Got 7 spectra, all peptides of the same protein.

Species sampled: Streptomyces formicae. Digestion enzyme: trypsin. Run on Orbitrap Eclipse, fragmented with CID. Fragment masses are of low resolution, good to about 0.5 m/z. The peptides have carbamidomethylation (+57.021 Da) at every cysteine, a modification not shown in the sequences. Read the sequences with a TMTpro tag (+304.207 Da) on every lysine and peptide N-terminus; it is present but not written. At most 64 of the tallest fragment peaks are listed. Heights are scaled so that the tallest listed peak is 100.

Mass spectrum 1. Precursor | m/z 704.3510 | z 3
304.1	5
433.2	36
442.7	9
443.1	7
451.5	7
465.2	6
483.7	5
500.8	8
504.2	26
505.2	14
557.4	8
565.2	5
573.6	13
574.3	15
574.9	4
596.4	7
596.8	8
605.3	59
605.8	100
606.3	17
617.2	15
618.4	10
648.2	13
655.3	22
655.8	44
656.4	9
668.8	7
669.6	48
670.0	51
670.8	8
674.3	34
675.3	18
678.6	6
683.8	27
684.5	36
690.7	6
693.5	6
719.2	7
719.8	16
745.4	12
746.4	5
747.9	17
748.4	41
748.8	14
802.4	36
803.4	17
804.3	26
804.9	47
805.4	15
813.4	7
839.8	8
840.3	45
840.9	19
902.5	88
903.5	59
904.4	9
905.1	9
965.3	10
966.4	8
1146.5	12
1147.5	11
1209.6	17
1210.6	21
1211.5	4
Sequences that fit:
  YFDTAPFYGAGLAEER (0.99)
Labelled peaks: y2 = 304.1, y3 = 433.2, y9++ = 483.7, y4 = 504.2, y11-H2O++ = 596.4, y11++ = 605.8, y5 = 617.2, b8++ = 655.8, y6 = 674.3, y6 iso1 = 675.3, b9++ = 683.8, b10++ = 719.8, y7 = 745.4, y7 iso1 = 746.4, b11++ = 747.9, y8 = 802.4, b12++ = 804.9, b13++ = 840.3, b5 = 902.5, b5 iso1 = 903.5, b7 = 1146.5, b7 iso1 = 1147.5, y11 = 1209.6

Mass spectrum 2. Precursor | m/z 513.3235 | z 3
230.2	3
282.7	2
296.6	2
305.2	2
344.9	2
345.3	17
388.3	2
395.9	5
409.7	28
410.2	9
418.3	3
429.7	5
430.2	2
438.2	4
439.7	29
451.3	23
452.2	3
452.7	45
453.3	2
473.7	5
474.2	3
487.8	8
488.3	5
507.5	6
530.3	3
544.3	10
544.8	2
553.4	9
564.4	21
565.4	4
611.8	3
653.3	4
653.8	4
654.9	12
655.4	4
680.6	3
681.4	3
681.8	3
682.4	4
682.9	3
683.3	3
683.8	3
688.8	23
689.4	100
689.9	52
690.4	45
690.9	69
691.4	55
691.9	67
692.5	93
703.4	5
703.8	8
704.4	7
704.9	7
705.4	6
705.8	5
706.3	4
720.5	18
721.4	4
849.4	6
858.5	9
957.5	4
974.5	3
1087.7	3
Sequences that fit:
  LRDEGVIK (0.99)
Labelled peaks: y2++ = 282.7, b3++ = 345.3, b4++ = 409.7, b1 = 418.3, b5++ = 438.2, y1 = 451.3, y1 iso1 = 452.2, b6++ = 487.8, b7++ = 544.3, y2 = 564.4, y2 iso1 = 565.4, b3 = 689.4, y4 = 720.5, y4 iso1 = 721.4, y5 = 849.4, b5-NH3 = 858.5, b6 = 974.5, b7 = 1087.7

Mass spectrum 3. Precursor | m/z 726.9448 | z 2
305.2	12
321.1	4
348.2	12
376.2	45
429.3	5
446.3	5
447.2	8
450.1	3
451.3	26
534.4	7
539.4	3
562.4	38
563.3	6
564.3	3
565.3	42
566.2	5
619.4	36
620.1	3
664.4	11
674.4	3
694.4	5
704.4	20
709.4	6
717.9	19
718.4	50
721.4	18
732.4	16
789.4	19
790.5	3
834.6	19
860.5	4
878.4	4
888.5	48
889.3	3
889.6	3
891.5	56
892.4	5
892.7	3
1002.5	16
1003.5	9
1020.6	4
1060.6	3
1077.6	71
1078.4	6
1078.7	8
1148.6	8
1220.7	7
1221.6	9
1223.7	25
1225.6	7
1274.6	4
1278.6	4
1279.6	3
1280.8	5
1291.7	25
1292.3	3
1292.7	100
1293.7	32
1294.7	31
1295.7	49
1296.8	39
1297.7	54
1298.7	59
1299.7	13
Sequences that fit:
  AWGLGVNK (0.99)
Labelled peaks: a1 = 348.2, b1 = 376.2, y6++ = 446.3, y1 = 451.3, a2 = 534.4, y7++ = 539.4, b2 = 562.4, b2 iso1 = 563.3, y2 = 565.3, y2 iso1 = 566.2, b3 = 619.4, y3 = 664.4, a4 or y4-NH3 = 704.4, parent-H2O++ = 717.9, y4 = 721.4, b4 = 732.4, b5 = 789.4, b5 iso1 = 790.5, y5 = 834.6, a6 = 860.5, b6 = 888.5, b6 iso1 = 889.3, y6 = 891.5, y6 iso1 = 892.4, b7 = 1002.5, b7 iso1 = 1003.5, y7-NH3 = 1060.6, y7 = 1077.6

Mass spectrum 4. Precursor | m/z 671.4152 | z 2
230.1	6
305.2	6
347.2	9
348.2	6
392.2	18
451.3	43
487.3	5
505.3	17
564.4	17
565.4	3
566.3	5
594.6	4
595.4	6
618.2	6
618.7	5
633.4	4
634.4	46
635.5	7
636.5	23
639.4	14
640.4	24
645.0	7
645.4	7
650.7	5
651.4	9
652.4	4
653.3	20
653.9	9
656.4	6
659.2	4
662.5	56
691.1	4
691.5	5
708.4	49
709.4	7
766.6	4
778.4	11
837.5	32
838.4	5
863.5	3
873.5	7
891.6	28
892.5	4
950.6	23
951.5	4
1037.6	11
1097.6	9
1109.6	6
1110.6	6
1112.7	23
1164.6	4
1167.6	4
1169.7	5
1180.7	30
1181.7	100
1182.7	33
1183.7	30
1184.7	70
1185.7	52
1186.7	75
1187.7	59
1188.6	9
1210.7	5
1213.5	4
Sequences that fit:
  SIEGSLK (0.99)
Labelled peaks: b1 = 392.2, y1 = 451.3, b2-H2O = 487.3, b2 = 505.3, y2 = 564.4, y2 iso1 = 565.4, y3-H2O = 633.4, b3 = 634.4, b3 iso1 = 635.5, y3 = 651.4, y3 iso1 = 652.4, parent-H2O++ = 662.5, y4 = 708.4, y4 iso1 = 709.4, b5 = 778.4, y5 = 837.5, y5 iso1 = 838.4, b6-H2O = 873.5, b6 = 891.6, b6 iso1 = 892.5, y6 = 950.6, y6 iso1 = 951.5

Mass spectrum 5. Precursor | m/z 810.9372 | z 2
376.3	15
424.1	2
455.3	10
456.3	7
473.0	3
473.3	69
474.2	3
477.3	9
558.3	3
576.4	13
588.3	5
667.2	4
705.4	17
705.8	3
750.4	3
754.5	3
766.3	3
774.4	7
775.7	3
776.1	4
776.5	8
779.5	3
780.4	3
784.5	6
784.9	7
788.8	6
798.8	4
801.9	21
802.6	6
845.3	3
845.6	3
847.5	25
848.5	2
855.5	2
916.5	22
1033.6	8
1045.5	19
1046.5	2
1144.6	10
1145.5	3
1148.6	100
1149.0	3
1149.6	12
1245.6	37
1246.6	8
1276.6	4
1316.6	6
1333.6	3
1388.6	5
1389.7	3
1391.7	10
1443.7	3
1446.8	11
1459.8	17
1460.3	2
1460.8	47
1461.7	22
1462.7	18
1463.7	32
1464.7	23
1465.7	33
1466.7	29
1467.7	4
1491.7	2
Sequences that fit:
  ATVEAAWDQGIR (0.99)
Labelled peaks: b1 = 376.3, y4-H2O = 455.3, y4 = 473.3, y4 iso1 = 474.2, b2 = 477.3, b3-H2O = 558.3, b3 = 576.4, y5 = 588.3, b4 = 705.4, y6 = 774.4, b5 = 776.5, parent-H2O++ = 801.9, b6 = 847.5, b6 iso1 = 848.5, y8 = 916.5, b7 = 1033.6, y9 = 1045.5, y9 iso1 = 1046.5, y10 = 1144.6, y10 iso1 = 1145.5, b8 = 1148.6, y11 = 1245.6, y11 iso1 = 1246.6, b9 = 1276.6, b10-NH3 = 1316.6, b10 = 1333.6, b11 = 1446.8

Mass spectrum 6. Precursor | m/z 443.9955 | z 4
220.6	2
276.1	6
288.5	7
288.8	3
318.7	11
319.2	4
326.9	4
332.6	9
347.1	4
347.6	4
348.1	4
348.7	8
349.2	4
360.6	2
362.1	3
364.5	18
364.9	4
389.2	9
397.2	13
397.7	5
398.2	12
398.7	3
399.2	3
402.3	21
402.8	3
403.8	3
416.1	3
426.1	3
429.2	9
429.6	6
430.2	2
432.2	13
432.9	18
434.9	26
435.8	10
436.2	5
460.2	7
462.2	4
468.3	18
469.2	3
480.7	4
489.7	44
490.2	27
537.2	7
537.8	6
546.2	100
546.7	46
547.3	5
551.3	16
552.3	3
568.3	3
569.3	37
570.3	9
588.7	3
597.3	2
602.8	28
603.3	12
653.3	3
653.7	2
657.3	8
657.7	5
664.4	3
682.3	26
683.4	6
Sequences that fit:
  YTLLDHEHALTR (0.99)
Labelled peaks: y2 = 276.1, y3 = 389.2, y10+++ = 402.3, y7++ = 432.2, y4 = 460.2, b1 = 468.3, b1 iso1 = 469.2, y8++ = 489.7, y9++ = 546.2, b2-H2O = 551.3, b2-H2O iso1 = 552.3, b2 = 569.3, b2 iso1 = 570.3, y5 = 597.3, y10++ = 602.8, b8++ = 657.3, b3 = 682.3, b3 iso1 = 683.4

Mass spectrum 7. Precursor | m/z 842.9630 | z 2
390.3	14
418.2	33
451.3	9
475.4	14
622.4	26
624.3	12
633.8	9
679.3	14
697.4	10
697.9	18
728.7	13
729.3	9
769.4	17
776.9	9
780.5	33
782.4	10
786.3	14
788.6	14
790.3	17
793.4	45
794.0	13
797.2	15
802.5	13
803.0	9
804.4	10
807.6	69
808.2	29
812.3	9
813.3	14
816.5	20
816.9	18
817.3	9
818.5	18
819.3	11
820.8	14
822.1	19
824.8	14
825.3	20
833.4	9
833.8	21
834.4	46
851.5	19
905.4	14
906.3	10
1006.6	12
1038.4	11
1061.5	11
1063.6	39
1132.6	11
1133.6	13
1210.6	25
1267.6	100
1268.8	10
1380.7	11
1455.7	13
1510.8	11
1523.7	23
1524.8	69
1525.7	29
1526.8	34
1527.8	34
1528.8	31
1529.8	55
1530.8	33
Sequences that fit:
  LGFGTAPLGNMFR (0.99)
Labelled peaks: a1 = 390.3, b1 = 418.2, b2 = 475.4, b3 = 622.4, y5 = 624.3, b4 = 679.3, b5 = 780.5, parent-H2O++ = 833.8, y7 = 834.4, b6 = 851.5, y8 = 905.4, y8 iso1 = 906.3, y9 = 1006.6, b8 = 1061.5, y10 = 1063.6, y11 = 1210.6, y12 = 1267.6, y12 iso1 = 1268.8, b12 = 1510.8

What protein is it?
D-threo-aldose 1-dehydrogenase (KY5_0078, A0A291Q0S1).

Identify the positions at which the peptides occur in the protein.
LGFGTAPLGNMFR (11-23), ATVEAAWDQGIR (32-43), YFDTAPFYGAGLAEER (44-59), SIEGSLK (120-126), LRDEGVIK (168-175), AWGLGVNK (176-183), YTLLDHEHALTR (207-218).

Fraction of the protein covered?
Residues covered: 76; residues in the protein: 336; coverage: 23%.